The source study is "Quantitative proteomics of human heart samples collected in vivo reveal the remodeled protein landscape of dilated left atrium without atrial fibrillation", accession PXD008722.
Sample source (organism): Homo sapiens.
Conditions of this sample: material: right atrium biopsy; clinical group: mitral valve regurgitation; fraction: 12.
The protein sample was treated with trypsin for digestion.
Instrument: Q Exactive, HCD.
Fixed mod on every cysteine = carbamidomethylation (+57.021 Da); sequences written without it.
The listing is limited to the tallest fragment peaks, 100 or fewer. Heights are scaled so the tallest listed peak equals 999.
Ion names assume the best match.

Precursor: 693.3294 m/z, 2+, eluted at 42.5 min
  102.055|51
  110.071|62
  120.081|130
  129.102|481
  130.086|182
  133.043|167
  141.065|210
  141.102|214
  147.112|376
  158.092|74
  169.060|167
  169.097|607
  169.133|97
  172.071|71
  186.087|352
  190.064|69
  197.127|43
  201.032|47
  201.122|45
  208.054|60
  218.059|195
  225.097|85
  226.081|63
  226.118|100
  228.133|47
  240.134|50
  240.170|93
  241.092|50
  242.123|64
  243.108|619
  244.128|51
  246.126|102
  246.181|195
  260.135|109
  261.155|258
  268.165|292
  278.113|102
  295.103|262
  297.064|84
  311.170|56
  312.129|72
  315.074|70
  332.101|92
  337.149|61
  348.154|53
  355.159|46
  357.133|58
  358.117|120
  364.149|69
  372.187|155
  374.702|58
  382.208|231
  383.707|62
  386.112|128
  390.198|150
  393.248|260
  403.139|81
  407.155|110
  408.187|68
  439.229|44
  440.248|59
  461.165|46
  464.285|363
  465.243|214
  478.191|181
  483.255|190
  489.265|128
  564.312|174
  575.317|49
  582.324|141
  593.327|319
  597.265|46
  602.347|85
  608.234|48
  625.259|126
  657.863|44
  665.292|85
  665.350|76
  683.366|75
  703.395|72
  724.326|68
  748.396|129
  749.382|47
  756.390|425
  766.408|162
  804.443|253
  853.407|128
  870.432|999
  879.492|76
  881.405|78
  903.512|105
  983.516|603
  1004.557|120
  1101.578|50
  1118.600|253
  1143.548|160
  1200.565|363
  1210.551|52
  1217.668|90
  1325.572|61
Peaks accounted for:
- 147.11: y1 +K
- 246.18: y2 +V
- 393.25: y3 +F
- 464.29: y4 +A
- 593.33: y5 +E
- 756.39: y6 +Y
- 870.43: y7 +N
- 983.52: y8 +I
- 1143.55: y9 +C
- 1200.57: y10 +G
- 186.09: b2 +AN
- 243.11: b3 +G
- 403.14: b4 +C
- 129.10: y1-H2O
- 130.09: y1-NH3
- 575.32: y5-H2O
- 853.41: y7-NH3
- 483.26: y8-H2O 2+
- 169.06: b2-NH3
- 225.10: b3-H2O
- 226.08: b3-NH3
- 386.11: b4-NH3
- 158.09: a2
- 172.07: int NG
- 190.06: int GC-CO
- 218.06: int GC
- 228.13: int IN
- 278.11: int NY
- 332.10: int NGC
- 348.15: int EAF
- 364.15: int YEA
- 407.16: int NYE
- 478.19: int NYEA
- 102.06: imm. E
- 120.08: imm. F
- 133.04: imm. C(cam)
Putative peptide: ANGCINYEAFVK
Conf.: 99%
PTMs: only the fixed ones
Formula: C61H92N16O19S
Precursor mass error: -0.2 ppm
Backbone bonds with an ion: 10 of 11
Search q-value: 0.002
Observed mass: 1384.644 Da